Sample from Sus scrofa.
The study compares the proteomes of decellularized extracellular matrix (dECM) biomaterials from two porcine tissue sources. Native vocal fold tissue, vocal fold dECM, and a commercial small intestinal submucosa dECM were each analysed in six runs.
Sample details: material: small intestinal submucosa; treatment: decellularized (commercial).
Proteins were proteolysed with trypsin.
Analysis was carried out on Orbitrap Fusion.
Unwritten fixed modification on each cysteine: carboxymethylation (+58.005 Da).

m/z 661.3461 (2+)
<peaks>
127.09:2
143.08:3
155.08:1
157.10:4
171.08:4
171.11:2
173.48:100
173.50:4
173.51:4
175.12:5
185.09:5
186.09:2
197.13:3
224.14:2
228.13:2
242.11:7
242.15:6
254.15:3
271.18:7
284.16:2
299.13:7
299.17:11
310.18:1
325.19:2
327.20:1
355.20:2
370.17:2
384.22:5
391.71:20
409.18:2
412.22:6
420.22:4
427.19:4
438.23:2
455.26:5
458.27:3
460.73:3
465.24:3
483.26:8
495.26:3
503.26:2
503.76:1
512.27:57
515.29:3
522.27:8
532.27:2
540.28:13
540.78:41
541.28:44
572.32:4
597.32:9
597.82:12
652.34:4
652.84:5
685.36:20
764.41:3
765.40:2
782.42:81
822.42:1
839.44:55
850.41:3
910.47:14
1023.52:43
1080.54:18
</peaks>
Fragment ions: GP-CO internal (127.09) | GP(ox)-CO internal (143.08) | GP internal (155.08) | P(ox)A-CO internal (157.10) | GP(ox) internal (171.08) | LG internal (171.11) | y1 (175.12) | P(ox)A internal (185.09) | b3-H2O (224.14) | GP(ox)A internal (242.11) | b3 (242.15) | y2-NH3 (271.18) | LGP(ox) internal (284.16) | GP(ox)AG internal (299.13) | b4 (299.17) | ALGP(ox) internal (355.20) | a5 (384.22) | y8²⁺ (391.71) | b5 (412.22) | y9²⁺ (420.22) | a6 (455.26) | y4 (458.27) | b6-H2O (465.24) | b6 (483.26) | y11-NH3²⁺ (503.76) | y11²⁺ (512.27) | y5 (515.29) | b7-H2O (522.27) | b7 (540.28) | y12²⁺ (540.78) | y12²⁺+i (541.28) | y6 (572.32) | y13²⁺ (597.32) | y13²⁺+i (597.82) | precursor-H2O²⁺ (652.34) | precursor-H2O²⁺+i (652.84) | y7 (685.36) | y8 (782.42) | y9 (839.44) | y10 (910.47) | y11 (1023.52) | y12 (1080.54)
Top candidate: GALGP(ox)AGPP(ox)GGP(ox)GLR (fair)
Neutral mass: 1320.678 Da